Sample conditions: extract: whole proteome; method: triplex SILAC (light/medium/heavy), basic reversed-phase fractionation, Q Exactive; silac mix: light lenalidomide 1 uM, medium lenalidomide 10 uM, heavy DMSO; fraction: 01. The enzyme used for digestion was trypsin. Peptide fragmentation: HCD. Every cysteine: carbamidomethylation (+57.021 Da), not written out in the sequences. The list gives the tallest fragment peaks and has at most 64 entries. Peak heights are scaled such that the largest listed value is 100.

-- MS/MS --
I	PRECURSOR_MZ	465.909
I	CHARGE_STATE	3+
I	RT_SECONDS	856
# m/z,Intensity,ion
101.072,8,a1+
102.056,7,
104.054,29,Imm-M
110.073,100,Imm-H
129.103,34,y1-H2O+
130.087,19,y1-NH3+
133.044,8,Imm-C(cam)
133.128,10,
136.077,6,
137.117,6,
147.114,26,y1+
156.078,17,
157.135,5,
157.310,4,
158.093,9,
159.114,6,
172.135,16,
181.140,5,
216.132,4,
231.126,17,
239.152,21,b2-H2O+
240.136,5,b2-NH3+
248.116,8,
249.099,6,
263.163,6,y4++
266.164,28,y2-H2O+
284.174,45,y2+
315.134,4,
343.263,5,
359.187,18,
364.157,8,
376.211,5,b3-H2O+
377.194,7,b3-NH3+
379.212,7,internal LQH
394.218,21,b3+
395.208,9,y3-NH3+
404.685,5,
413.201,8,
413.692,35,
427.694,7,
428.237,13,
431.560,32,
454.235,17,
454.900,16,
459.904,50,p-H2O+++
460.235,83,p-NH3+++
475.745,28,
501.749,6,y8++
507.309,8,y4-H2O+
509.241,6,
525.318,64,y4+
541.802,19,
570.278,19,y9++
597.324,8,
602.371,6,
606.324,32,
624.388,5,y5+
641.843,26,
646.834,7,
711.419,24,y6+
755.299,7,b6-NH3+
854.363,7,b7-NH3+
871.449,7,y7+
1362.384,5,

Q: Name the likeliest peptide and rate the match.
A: QKHMCSVLQHK [very strong]

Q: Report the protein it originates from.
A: Leucine-rich repeat flightless-interacting protein 2 (LRRFIP2, Q9Y608), residues 431 to 441.

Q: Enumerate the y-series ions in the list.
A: y1, y2, y4, y5, y6, y7, y8 and y9.

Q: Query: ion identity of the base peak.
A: The peak at m/z 110.073 is assigned to Imm-H, which represents the immonium ion of histidine.